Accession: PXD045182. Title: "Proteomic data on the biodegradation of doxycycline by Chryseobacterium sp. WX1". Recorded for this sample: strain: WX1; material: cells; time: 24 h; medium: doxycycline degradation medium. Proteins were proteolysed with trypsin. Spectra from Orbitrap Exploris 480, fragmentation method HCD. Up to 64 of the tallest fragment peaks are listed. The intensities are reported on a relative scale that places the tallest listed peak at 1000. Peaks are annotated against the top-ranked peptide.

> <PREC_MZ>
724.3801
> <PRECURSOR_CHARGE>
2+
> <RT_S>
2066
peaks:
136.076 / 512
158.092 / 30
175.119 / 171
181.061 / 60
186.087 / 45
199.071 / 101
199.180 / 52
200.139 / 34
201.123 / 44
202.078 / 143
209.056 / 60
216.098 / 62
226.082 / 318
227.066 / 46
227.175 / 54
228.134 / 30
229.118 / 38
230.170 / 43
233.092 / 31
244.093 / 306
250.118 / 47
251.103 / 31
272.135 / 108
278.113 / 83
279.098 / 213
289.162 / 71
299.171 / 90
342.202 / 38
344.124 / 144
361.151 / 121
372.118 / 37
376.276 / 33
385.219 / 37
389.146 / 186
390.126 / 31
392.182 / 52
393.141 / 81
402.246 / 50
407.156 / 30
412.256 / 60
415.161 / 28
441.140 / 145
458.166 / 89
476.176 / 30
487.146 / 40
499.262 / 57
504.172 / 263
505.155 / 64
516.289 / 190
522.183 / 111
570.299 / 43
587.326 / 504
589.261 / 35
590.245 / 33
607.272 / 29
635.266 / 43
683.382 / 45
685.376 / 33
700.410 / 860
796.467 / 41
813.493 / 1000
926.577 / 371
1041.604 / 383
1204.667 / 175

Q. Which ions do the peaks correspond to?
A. 136.076 = imm(Y), 158.092 = y1-NH3, 175.119 = y1, 186.087 = AN internal, 199.180 = II-CO internal, 200.139 = NI-CO internal, 201.123 = DI-CO internal, 216.098 = a2, 226.082 = b2-H2O, 227.066 = b2-NH3, 227.175 = II internal, 228.134 = NI internal, 229.118 = DI internal, 244.093 = b2, 250.118 = NY-CO internal, 251.103 = YD-CO internal, 272.135 = y2-NH3, 278.113 = NY internal, 279.098 = YD internal, 289.162 = y2, 299.171 = LAN internal, 342.202 = DII internal, 385.219 = y3-NH3, 389.146 = b3-H2O, 390.126 = b3-NH3, 392.182 = YDI internal, 393.141 = NYD internal, 402.246 = y3, 407.156 = b3, 412.256 = ILAN internal, 499.262 = y4-NH3, 504.172 = b4-H2O, 505.155 = b4-NH3, 516.289 = y4, 522.183 = b4, 570.299 = y5-NH3, 587.326 = y5, 607.272 = a5, 635.266 = b5, 683.382 = y6-NH3, 700.410 = y6, 796.467 = y7-NH3, 813.493 = y7, 926.577 = y8, 1041.604 = y9, 1204.667 = y10

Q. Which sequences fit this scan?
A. ENYDIILANINR, 0.99

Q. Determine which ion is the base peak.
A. Assignment for m/z 813.493: y7, i.e. the last 7 residues (ILANINR), charge 1+.

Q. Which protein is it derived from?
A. Ribosomal protein L11 methyltransferase (prmA, A0AAD0YVT4, Chryseobacterium indologenes), residues 204 to 215.

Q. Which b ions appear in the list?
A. b2, b3, b4 and b5.

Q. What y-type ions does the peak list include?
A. y1, y2, y3, y4, y5, y6, y7, y8, y9 and y10.